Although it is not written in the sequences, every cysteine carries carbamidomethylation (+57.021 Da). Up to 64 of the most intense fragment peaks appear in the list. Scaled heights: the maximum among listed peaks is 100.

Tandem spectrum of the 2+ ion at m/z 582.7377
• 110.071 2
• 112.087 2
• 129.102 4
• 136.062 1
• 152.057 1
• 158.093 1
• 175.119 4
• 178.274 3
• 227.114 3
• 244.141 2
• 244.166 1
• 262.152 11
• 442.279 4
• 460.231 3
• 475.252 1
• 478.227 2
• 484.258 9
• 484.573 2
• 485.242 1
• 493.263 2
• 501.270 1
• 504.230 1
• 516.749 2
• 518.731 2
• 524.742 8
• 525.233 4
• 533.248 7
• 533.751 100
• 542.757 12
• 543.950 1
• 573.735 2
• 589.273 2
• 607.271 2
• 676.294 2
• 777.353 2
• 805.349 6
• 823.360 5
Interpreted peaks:
175.119 → y1 +R
262.152 → y2 +S
478.227 → y4 +SE
607.271 → y5 +E
244.141 → b2 +SR
158.093 → y1-NH3
823.360 → y7-H3PO4
227.114 → b2-NH3
460.231 → b4-H3PO4
589.273 → b5-H3PO4
805.349 → b7-H3PO4
533.751 → precursor-H3PO4++
573.735 → precursor-H2O++
112.087 → immonium R-NH3
Suggested sequence: SRFS[+79.9663]ESESR (confidence 98%)
Modifications: phosphorylation on S4 | Elemental formula: C43H70N15O21P | Calculated mass: 1163.4608 Da | Mass error: +0.0 ppm | Intensity explained: 67% | Measured neutral mass: 1163.461 Da | Order not shown by the fragments: S1-R2, F3-S4, S6-E7

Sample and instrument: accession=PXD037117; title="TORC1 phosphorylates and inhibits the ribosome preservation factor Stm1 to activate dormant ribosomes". Organisms in this study: Saccharomyces cerevisiae and Homo sapiens. Conditions of this sample: extract: phosphopeptides (Fe(III)-IMAC enrichment). Spectra were acquired on Orbitrap Fusion Lumos.